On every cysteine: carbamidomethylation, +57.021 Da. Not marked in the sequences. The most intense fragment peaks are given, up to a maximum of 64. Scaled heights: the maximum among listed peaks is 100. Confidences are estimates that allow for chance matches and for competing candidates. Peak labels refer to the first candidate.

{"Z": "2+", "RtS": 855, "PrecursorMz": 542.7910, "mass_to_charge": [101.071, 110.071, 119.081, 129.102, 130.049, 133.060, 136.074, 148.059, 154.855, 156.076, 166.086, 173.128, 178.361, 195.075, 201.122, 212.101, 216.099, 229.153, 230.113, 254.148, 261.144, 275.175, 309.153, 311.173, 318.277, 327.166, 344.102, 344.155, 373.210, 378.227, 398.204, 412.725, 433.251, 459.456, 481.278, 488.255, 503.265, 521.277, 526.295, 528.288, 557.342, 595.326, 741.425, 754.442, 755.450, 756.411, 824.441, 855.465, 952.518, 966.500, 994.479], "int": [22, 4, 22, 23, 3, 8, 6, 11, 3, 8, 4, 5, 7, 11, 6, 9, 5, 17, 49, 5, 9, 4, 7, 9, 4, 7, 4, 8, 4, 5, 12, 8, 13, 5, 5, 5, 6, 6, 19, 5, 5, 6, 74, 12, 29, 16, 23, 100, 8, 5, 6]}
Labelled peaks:
y1+	148.059
y2+	261.144
y6+	741.425
y7+	855.465
b2+	230.113
b3+	344.155
b7+	824.441
b7++	412.725
y1-H2O+	130.049
y8-NH3+	966.500
b2-H2O+	212.101
imm Q	101.071
Ranking:
1) TQNPRVQLE	98%
Mods: none
Elemental formula: C45H77N15O16
Precursor mass error: +0.2 ppm
Bonds covered: 4 of 8
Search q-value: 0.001
Protein: Ropporin-1A (ROPN1, Q9HAT0)
Organism: Homo sapiens
Observed mass: 1083.567 Da
Order not shown by the fragments: T1-Q2, P4-Q7

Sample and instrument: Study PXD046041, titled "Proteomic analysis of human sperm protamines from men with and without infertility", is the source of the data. This sample is of Homo sapiens origin. The study assesses protamine isoforms and post-translational modifications in human sperm to find how they differ in infertile men with reduced sperm motility or low sperm count. Sperm from fertile normozoospermic men, infertile asthenozoospermic men and infertile oligoasthenoteratozoospermic men were analysed by top-down and bottom-up LC-MS. These bottom-up runs digest gel-isolated protamine bands with trypsin, chymotrypsin or elastase. Sample conditions: material: sperm; extract: acid-extracted protamines, gel bands of protamine 1 and 2. Protein digestion was performed with chymotrypsin. Instrument used: Orbitrap Fusion Lumos.